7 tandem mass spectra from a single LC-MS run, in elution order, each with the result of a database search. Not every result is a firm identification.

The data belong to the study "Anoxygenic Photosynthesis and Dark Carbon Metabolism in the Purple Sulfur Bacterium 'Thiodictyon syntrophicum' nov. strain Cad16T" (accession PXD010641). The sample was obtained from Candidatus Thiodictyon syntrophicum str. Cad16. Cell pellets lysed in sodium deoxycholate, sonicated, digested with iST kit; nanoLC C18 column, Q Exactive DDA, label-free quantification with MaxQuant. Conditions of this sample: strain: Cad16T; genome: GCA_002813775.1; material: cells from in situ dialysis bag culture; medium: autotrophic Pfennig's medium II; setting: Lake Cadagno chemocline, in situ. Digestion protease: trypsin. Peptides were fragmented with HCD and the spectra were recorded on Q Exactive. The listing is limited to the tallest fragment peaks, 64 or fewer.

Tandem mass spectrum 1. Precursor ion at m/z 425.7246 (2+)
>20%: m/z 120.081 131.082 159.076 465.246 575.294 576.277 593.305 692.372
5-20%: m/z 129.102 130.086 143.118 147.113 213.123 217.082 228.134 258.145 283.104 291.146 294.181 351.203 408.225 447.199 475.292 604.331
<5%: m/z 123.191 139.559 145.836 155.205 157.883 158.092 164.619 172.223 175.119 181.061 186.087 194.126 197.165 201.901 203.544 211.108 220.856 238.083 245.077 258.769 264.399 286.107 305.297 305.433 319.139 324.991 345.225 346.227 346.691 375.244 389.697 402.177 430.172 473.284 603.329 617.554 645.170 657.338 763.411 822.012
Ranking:
- SAVQGGGFK | 99%
Monoisotopic mass: 849.4345 Da
Share of listed intensity explained: 74%
Bond coverage: 8 of 8
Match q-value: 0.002
Organism: Candidatus Thiodictyon
Neutral mass: 849.435 Da
Fragment ions: 120.081 imm F, 129.102 y1-18, 130.086 y1-17, 131.082 a2, 147.113 y1, 158.092 internal-QG-28, 159.076 b2, 186.087 internal-QG, 228.134 internal-VQ, 258.145 b3, 294.181 y2, 319.139 internal-GGGF, 346.691 y7(2+), 351.203 y3, 408.225 y4, 465.246 y5, 576.277 y6-17, 593.305 y6, 692.372 y7, 763.411 y8

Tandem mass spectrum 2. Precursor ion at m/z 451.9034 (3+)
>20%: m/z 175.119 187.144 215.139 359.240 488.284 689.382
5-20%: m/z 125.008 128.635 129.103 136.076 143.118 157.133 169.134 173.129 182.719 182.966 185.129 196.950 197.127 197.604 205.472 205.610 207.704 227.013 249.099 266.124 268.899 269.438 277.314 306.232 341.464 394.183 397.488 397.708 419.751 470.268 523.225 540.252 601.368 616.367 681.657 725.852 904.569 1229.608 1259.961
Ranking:
- HQAGEQTLELAR at M+1 | 99%
Monoisotopic mass: 1351.6844 Da
Share of listed intensity explained: 30%
Bond coverage: 7 of 11
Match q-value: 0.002
Organism: Candidatus Thiodictyon
Neutral mass: 1352.688 Da (M+1 peak)
Fragment ions: 175.119 y1, 249.099 b2-17, 266.124 b2, 359.240 y3, 394.183 b4, 470.268 y4-18, 488.284 y4, 523.225 b5, 601.368 y5

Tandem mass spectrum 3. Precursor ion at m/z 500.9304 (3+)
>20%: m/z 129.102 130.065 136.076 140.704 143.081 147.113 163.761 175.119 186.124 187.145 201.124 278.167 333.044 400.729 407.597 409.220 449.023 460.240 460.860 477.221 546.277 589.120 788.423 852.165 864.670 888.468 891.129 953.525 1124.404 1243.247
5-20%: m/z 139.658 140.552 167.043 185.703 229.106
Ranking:
- AAAGQNVTQLHYAR at M+1 | 90%
Monoisotopic mass: 1498.7641 Da
Share of listed intensity explained: 31%
Bond coverage: 5 of 13
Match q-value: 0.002
Organism: Candidatus Thiodictyon
Neutral mass: 1499.769 Da (M+1 peak)
Fragment ions: 136.076 imm Y, 143.081 b2, 175.119 y1, 186.124 a3, 409.220 y3, 546.277 y4, 888.468 y7

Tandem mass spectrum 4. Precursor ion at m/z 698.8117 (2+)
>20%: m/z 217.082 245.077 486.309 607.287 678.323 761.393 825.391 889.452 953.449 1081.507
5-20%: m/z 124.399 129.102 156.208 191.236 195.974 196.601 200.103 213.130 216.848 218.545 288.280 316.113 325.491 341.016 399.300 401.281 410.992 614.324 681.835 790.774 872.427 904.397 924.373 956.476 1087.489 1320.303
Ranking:
- DEAGAQFAADM[+15.9949]VR | 99%
Monoisotopic mass: 1395.6089 Da
Share of listed intensity explained: 61%
Bond coverage: 6 of 12
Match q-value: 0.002
Organism: Candidatus Thiodictyon
Neutral mass: 1395.609 Da
Fragment ions: 200.103 internal-AQ, 217.082 a2, 245.077 b2, 316.113 b3, 607.287 y5, 614.324 y6-64, 678.323 y6, 761.393 y7-64, 825.391 y7, 889.452 y8-64, 953.449 y8, 1081.507 y10

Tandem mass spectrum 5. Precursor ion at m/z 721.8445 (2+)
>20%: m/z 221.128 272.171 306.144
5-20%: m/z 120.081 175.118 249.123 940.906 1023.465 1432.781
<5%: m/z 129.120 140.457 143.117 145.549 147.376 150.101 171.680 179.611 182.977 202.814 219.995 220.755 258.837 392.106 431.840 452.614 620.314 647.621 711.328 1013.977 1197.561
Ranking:
- TFGITEFAMGDPR at M+1 | 70%
Neutral mass: 1441.674 Da (M+1 peak)
Fragment ions: 120.081 imm F, 175.118 y1, 221.128 a2, 249.123 b2, 272.171 y2, 306.144 b3

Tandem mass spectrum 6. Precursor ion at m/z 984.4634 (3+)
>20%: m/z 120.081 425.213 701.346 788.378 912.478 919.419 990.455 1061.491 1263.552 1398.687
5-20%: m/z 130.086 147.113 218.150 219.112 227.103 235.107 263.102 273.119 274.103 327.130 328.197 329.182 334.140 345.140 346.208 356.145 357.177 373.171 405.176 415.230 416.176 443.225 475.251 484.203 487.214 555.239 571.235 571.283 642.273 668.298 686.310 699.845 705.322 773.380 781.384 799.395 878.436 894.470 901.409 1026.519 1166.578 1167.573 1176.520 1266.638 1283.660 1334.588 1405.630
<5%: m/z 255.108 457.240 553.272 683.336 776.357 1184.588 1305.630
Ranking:
- GSGAGIQDLINGTVDFAASDAAMSPEEQAK at M+1 | 99%
Monoisotopic mass: 2949.3662 Da
Share of listed intensity explained: 93%
Bond coverage: 23 of 29
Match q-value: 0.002
Organism: Candidatus Thiodictyon
Neutral mass: 2950.368 Da (M+1 peak)
Fragment ions: 120.081 imm F, 130.086 y1-17, 147.113 y1, 218.150 y2, 219.112 internal-FA, 227.103 internal-PE, 235.107 internal-DF-28, 255.108 b4-18, 263.102 internal-DF, 273.119 b4, 274.103 internal-ASD, 328.197 y3-18, 329.182 y3-17, 334.140 internal-DFA, 345.140 internal-AASD, 346.208 y3, 356.145 internal-PEE, 357.177 internal-IQD, 373.171 internal-GTVD, 405.176 internal-DFAA, 415.230 a6, 425.213 b6-18, 443.225 b6, 457.240 y4-18, 475.251 y4, 484.203 internal-PEEQ, 487.214 y9-17(2+), 553.272 b7-18, 555.239 internal-PEEQA, 571.283 b7, 668.298 b8-18, 683.336 y6-18, 686.310 b8, 701.346 y6, 781.384 b9-18, 788.378 y7, 799.395 b9, 894.470 b10-18, 901.409 y8-18, 912.478 b10, 919.419 y8, 990.455 y9, 1026.519 b11, 1061.491 y10, 1166.578 b13-18, 1167.573 b13-17, 1176.520 y11, 1184.588 b13, 1263.552 y12, 1266.638 b14-17, 1283.660 b14, 1334.588 y13, 1398.687 b15, 1405.630 y14

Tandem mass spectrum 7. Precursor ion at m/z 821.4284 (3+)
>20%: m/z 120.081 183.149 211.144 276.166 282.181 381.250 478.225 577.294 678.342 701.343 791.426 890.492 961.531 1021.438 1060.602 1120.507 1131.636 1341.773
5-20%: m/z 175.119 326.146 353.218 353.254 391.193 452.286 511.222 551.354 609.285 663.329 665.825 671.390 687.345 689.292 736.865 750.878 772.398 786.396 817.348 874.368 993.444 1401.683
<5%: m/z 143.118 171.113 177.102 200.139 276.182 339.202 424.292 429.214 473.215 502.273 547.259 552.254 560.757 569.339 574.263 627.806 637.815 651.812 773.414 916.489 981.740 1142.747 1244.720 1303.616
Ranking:
- STHFTDQGFVPLAVAVLTVSDTR at M+1 | 99%
Monoisotopic mass: 2460.2649 Da
Share of listed intensity explained: 91%
Bond coverage: 20 of 22
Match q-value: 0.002
Organism: Candidatus Thiodictyon
Neutral mass: 2461.263 Da (M+1 peak)
Fragment ions: 120.081 imm F, 143.118 internal-AV-28, 171.113 internal-AV, 175.119 y1, 183.149 internal-PL-28, 211.144 internal-PL, 276.166 y2, 282.181 internal-PLA, 326.146 b3, 381.250 internal-VPLA, 391.193 y3, 452.286 internal-PLAVA, 473.215 b4, 478.225 y4, 511.222 b9(2+), 551.354 internal-PLAVAV, 560.757 b10(2+), 574.263 b5, 577.294 y5, 609.285 b11(2+), 665.825 b12(2+), 671.390 y13(2+), 678.342 y6, 689.292 b6, 701.343 b13(2+), 750.878 b14(2+), 773.414 y7-18, 786.396 b15(2+), 791.426 y7, 817.348 b7, 874.368 b8, 890.492 y8, 961.531 y9, 993.444 a9, 1021.438 b9, 1060.602 y10, 1120.507 b10, 1131.636 y11, 1244.720 y12, 1341.773 y13, 1401.683 b13